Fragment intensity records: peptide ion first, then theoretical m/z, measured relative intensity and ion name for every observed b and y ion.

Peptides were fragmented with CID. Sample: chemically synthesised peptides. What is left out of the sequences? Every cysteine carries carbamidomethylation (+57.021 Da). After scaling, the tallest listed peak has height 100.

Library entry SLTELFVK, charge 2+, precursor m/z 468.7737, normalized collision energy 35
pico 201.123 intens. 26 [b_2]
pico 302.171 intens. 5 [b_3]
pico 368.716 intens. 5 [y_6^2]
pico 393.250 intens. 3 [y_3]
pico 506.334 intens. 3 [y_4]
pico 635.376 intens. 8 [y_5]
pico 736.424 intens. 100 [y_6]
pico 790.435 intens. 5 [b_7]

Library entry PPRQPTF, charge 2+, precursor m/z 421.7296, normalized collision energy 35
pico 166.086 intens. 19 [y_1]
pico 195.113 intens. 2 [b_2]
pico 240.140 intens. 5 [b_4^2]
pico 267.134 intens. 7 [y_2]
pico 288.666 intens. 8 [b_5^2]
pico 324.677 intens. 1 [y_5^2]
pico 339.190 intens. 95 [b_6^2]
pico 351.214 intens. 6 [b_3]
pico 364.187 intens. 24 [y_3]
pico 373.203 intens. 50 [y_6^2]
pico 479.272 intens. 23 [b_4]
pico 492.245 intens. 2 [y_4]
pico 576.325 intens. 3 [b_5]
pico 648.346 intens. 11 [y_5]
pico 677.373 intens. 7 [b_6]
pico 745.399 intens. 100 [y_6]

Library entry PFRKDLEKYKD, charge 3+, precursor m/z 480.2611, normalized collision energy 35
pico 201.118 intens. 22 [b_3^2]
pico 262.140 intens. 11 [y_2]
pico 265.166 intens. 33 [b_4^2]
pico 322.679 intens. 100 [b_5^2]
pico 379.221 intens. 56 [b_6^2]
pico 398.216 intens. 100 [y_6^2]
pico 425.203 intens. 22 [y_3]
pico 443.743 intens. 67 [b_7^2]
pico 455.729 intens. 22 [y_7^2]
pico 507.790 intens. 44 [b_8^2]
pico 529.325 intens. 22 [b_4]
pico 553.298 intens. 33 [y_4]
pico 589.322 intens. 89 [b_9^2]
pico 597.828 intens. 44 [y_9^2]
pico 644.352 intens. 78 [b_5]
pico 653.369 intens. 100 [b_10^2]
pico 671.362 intens. 100 [y_10^2]
pico 682.341 intens. 22 [y_5]
pico 795.425 intens. 33 [y_6]
pico 886.478 intens. 11 [b_7]

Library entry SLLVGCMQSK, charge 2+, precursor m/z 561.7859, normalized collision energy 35
pico 201.123 intens. 15 [b_2]
pico 234.145 intens. 4 [y_2]
pico 314.207 intens. 39 [b_3]
pico 362.203 intens. 3 [y_3]
pico 405.186 intens. 3 [y_7^2]
pico 413.276 intens. 31 [b_4]
pico 461.728 intens. 55 [y_8^2]
pico 470.297 intens. 8 [b_5]
pico 493.244 intens. 6 [y_4]
pico 518.270 intens. 3 [y_9^2]
pico 630.328 intens. 3 [b_6]
pico 653.275 intens. 12 [y_5]
pico 710.296 intens. 100 [y_6]
pico 761.368 intens. 3 [b_7]
pico 809.364 intens. 56 [y_7]
pico 889.427 intens. 9 [b_8]
pico 922.448 intens. 25 [y_8]
pico 976.459 intens. 7 [b_9]